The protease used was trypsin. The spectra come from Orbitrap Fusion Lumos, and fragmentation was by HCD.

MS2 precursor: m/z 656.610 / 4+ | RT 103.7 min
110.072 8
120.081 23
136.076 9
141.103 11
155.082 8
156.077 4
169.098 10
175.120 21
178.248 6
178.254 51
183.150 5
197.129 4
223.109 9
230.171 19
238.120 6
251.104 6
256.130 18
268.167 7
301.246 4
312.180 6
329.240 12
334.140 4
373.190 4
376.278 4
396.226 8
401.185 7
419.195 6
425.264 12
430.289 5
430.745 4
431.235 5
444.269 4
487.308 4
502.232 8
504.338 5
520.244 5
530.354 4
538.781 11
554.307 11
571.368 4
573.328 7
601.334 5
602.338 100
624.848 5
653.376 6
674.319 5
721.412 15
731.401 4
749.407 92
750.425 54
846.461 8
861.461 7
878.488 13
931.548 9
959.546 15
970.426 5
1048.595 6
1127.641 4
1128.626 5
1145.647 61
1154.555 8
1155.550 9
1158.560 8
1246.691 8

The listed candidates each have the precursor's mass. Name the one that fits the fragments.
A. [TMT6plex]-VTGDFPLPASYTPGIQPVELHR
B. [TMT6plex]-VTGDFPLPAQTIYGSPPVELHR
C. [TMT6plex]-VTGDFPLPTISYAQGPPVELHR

Candidate A.

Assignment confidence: secure
Matched peaks: 110.07 -> imm H, 120.08 -> imm F, 136.08 -> imm Y, 141.10 -> int(PA-CO), 155.08 -> int(PG), 169.10 -> int(PA), 175.12 -> y1, 197.13 -> int(PV), 223.11 -> int(SY-CO), 230.17 -> tag ion, 238.12 -> int(PAS-H2O), 251.10 -> int(SY), 256.13 -> int(PAS), 268.17 -> int(PGI), 301.25 -> a1, 312.18 -> y2, 329.24 -> b1, 396.23 -> int(PGIQ), 419.20 -> int(PASY), 425.26 -> y3, 430.29 -> b2, 430.75 -> y7-H2O++, 431.24 -> y7-NH3++, 487.31 -> b3, 520.24 -> int(PASYT), 554.31 -> y4, 573.33 -> y10++, 602.34 -> b4, 653.38 -> y5, 721.41 -> a5, 731.40 -> b5-H2O, 749.41 -> b5, 750.43 -> y6, 846.46 -> b6, 861.46 -> y7-NH3, 878.49 -> y7, 931.55 -> a7, 959.55 -> b7, 1048.60 -> y9, 1127.64 -> b9, 1128.63 -> y10-NH3, 1145.65 -> y10, 1246.69 -> y11